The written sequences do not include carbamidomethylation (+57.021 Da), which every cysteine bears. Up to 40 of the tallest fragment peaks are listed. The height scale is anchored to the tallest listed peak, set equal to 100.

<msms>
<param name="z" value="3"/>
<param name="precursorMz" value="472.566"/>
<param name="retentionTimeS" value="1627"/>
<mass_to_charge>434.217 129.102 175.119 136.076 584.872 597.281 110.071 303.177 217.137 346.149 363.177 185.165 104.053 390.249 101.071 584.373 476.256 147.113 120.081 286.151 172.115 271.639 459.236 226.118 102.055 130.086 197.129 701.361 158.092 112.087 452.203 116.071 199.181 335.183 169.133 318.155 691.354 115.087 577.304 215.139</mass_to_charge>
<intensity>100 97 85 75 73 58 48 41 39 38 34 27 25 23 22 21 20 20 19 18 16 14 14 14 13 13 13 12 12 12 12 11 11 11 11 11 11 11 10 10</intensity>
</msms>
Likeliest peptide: (+26.02)-QAHLTNQYMQR
Confidence in the match: high, 85%
Other candidates: anything else (very low, 15%)
Modified residues: an acetaldehyde adduct on the N-terminus
Calculated mass: 1414.6776 Da
Intensity explained: 60%
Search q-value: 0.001
Protein: Polyadenylate-binding protein 1 (PABPC1, P11940)
Protein's organism: Homo sapiens
Neutral mass: 1414.676 Da
Order taken from the database: Q1-A2
Interpreted peaks: {"y1": 175.119, "y2": 303.177, "y3": 434.217, "y4": 597.281, "b2": 226.118, "b3": 363.177, "b4": 476.256, "b5": 577.304, "b6": 691.354, "y1-NH3": 158.092, "y2-NH3": 286.151, "b3-NH3": 346.149, "b4-NH3": 459.236, "a3": 335.183, "LT-H2O internal": 197.129, "LT internal": 215.139, "imm Q": 101.071, "imm M": 104.053, "imm H": 110.071, "imm R-NH3": 112.087, "imm Y": 136.076}

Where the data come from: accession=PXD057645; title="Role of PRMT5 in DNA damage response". The sample was taken from Homo sapiens. Protease used: trypsin. The fragmentation method was HCD, and the measurements were made on Orbitrap Exploris 240.